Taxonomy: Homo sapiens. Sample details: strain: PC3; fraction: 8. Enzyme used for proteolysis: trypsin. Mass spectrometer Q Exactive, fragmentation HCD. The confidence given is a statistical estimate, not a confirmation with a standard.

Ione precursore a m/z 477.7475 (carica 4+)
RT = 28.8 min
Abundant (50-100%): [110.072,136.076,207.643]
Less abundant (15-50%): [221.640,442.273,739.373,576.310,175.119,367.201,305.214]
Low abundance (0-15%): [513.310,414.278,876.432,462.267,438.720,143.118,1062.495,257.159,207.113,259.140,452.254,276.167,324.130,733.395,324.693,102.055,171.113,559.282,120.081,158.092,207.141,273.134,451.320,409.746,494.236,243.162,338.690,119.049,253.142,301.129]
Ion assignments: y1 +R 175.119, y2 +T 276.167, y4 +SV 462.267, y5 +N 576.310, y6 +Y 739.373, y7 +H 876.432, y7²⁺ 438.720, y9 +GE 1062.495, b1 +[TMTpro]-H 442.273, b1²⁺ 221.640, b2 +A 513.310, b2²⁺ 257.159, b3²⁺ +Y 338.690, b4 +G 733.395, b4²⁺ 367.201, b6²⁺ +LG 452.254, y1-NH3 158.092, y2-NH3 259.140, y5-NH3 559.282, y8-H2O²⁺ 494.236, a1 414.278, int GL-CO 143.118, int GL 171.113, int HY-CO 273.134, int HY 301.129, int GEH 324.130, E immonium 102.055, H immonium 110.072, Y immonium 136.076, tag ion 305.214
What it could be:
1. [TMTpro]-HAYGLGEHYNSVTR - 0.99
Modifications: a TMTpro tag on the N-terminus
Formula: C78[13C]7H127N23[15N]2O25
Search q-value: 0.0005
From protein: Deubiquitinase OTUD6B (OTUD6B, Q8N6M0)
Taxon: Homo sapiens
Order not shown by the fragments: S11-V12